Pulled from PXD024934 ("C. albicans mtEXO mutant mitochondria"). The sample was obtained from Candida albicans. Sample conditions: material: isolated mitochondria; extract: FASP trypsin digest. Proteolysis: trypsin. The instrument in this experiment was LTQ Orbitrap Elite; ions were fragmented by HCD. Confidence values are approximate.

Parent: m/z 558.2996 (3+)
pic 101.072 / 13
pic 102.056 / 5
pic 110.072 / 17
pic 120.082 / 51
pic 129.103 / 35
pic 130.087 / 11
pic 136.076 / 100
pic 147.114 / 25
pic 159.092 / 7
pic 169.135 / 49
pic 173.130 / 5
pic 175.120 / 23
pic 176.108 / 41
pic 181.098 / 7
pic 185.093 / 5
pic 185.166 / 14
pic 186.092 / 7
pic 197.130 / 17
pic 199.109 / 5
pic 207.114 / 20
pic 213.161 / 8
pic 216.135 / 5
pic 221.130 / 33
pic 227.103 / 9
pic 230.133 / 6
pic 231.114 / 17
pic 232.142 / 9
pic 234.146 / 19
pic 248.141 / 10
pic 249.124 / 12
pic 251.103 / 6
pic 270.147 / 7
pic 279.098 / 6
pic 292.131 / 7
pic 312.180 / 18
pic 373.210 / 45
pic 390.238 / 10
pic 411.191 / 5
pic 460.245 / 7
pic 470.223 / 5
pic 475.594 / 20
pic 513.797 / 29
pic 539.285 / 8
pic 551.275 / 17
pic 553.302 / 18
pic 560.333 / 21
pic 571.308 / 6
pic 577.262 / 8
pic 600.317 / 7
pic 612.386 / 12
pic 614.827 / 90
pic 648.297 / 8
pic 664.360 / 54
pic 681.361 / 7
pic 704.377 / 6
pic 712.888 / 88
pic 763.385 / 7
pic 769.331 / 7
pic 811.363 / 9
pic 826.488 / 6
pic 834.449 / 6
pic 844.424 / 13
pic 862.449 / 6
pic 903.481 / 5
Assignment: FTPVSDSNGRPLVQR
Estimated probability: 0.99
Alternative assignments: n/a
PTMs: none
Molecular formula: C72H117N23O23
Intensity explained: 39%
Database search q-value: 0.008
Protein match: Mss51p (MSS51, A0A1D8PU44)
Species: Candida albicans
Neutral mass: 1671.877 Da
Annotation: y1 = 175.120; y5 = 612.386; y9^2 = 513.797; y10^2 = 571.308; y11^2 = 614.827; y12^2 = 664.360; y13^2 = 712.888; y13^3 = 475.594; b2 = 249.124; y13-NH3^2 = 704.377; b2-H2O = 231.114; a2 = 221.130; immonium Q = 101.072; immonium F = 120.082